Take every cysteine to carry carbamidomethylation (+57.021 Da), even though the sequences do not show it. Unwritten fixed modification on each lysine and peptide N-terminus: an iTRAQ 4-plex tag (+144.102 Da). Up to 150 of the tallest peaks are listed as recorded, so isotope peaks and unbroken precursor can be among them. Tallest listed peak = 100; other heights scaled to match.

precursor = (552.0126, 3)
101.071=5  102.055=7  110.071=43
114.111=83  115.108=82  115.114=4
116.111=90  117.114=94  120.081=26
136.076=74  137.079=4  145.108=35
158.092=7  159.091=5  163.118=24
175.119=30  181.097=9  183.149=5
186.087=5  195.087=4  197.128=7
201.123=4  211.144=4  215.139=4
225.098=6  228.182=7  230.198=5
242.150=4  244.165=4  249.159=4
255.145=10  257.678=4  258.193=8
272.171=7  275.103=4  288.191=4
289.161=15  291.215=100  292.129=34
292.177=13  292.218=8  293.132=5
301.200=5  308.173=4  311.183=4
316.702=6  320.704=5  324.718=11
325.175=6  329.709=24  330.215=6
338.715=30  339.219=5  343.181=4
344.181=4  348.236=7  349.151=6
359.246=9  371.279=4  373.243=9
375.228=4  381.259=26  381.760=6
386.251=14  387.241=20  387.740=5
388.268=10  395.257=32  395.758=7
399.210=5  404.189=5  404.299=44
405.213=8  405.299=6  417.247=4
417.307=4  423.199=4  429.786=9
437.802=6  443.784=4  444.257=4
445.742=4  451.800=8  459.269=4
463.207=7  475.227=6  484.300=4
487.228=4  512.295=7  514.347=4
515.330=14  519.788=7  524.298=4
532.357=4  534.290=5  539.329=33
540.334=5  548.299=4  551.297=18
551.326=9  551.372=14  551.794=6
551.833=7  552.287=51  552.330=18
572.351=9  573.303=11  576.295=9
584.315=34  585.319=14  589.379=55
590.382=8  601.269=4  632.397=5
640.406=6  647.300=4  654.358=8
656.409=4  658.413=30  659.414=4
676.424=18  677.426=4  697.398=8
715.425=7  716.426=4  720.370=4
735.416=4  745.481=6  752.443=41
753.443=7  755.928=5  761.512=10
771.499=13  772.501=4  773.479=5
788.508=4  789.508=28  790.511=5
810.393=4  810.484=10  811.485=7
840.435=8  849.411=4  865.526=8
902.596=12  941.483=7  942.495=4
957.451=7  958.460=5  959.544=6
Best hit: KASTLLYGQLK
Posterior probability: 99%
PTMs: only the fixed ones | Monoisotopic mass: 1653.0191 Da | Precursor mass error: -1.9 ppm | Share of listed intensity explained: 54% | Backbone bonds with an ion: 9 of 10 | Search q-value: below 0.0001 | Protein match: DnaJ homolog subfamily C member 10 (Dnajc10, Q9DC23) | Measured neutral mass: 1653.016 Da | Order not shown by the fragments: A2-S3
Ion assignments: 291.215 is y1 +K, 404.299 is y2 +L, 532.357 is y3 +Q, 589.379 is y4 +G, 752.443 is y5 +Y, 865.526 is y6 +L, 417.307 is b1 +K, 288.191 is b3++ +AS, 676.424 is b4 +T, 338.715 is b4++, 789.508 is b5 +L, 395.257 is b5++, 902.596 is b6 +L, 451.800 is b6++, 514.347 is y3-H2O, 515.330 is y3-NH3, 572.351 is y4-NH3, 735.416 is y5-NH3, 658.413 is b4-H2O, 329.709 is b4-H2O++, 771.499 is b5-H2O, 386.251 is b5-H2O++, 761.512 is a5, 158.092 is int GQ-CO, 186.087 is int GQ, 197.128 is int TL-H2O, 215.139 is int TL, 242.150 is int QL, 349.151 is int YGQ, 101.071 is imm Q, 136.076 is imm Y, 145.108 is whole tag, 114.111 is tag reporter, 115.108 is tag reporter, 115.114 is tag reporter, 116.111 is tag reporter, 117.114 is tag reporter, 137.079 is imm Y iso1, 292.218 is y1 iso1, 339.219 is b4++ iso1, 395.758 is b5++ iso1, 405.299 is y2 iso1, 590.382 is y4 iso1, 659.414 is b4-H2O iso1, 677.426 is b4 iso1, 753.443 is y5 iso1, 772.501 is b5-H2O iso1, 790.511 is b5 iso1

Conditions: The specimen is from Mus musculus. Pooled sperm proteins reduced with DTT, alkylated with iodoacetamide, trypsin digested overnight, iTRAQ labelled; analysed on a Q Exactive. Experimental condition: material: sperm; itraq mix: Cmtm4 knockout and wild type. For digestion, trypsin was used. Instrument = Q Exactive.